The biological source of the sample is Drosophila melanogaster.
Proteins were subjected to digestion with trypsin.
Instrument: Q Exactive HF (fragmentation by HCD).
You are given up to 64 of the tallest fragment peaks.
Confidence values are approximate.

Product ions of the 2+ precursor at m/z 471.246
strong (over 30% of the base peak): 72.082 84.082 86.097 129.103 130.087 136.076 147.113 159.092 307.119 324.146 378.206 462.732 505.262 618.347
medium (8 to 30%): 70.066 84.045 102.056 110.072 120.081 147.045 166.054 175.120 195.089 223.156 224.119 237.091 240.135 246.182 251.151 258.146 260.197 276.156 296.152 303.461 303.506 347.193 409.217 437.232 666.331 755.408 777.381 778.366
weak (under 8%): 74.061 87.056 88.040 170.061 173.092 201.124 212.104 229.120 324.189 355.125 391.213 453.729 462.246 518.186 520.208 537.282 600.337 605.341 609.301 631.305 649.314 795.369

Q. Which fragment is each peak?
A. y1 +K at 147.113, y2 +E at 276.156, y3 +A at 347.193, y5 +GT at 505.262, y6 +L at 618.347, y7 +H at 755.408, y7++ at 378.206, b2 +WH at 324.146, b3 +L at 437.232, b6 +GTA at 666.331, y1-H2O at 129.103, y1-NH3 at 130.087, y2-H2O at 258.146, y6-H2O at 600.337, a2 at 296.152, parent-H2O++ at 462.246, parent-NH3++ at 462.732, int TA at 173.092, int HL-CO at 223.156, int HL at 251.151, int HLGT at 409.217, imm. T at 74.061, imm. E-H2O at 84.045, imm. K-NH3 at 84.082, imm. L/I at 86.097, imm. E at 102.056, imm. H at 110.072, imm. W at 159.092

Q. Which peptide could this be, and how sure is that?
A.
  WHLGTAEK (confidence 99%)

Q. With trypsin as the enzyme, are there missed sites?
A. None were missed.

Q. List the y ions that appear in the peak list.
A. y1, y2, y3, y5, y6 and y7.

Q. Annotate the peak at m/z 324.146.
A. The ion b2 accounts for m/z 324.146: the first 2 residues (WH), charge 1+.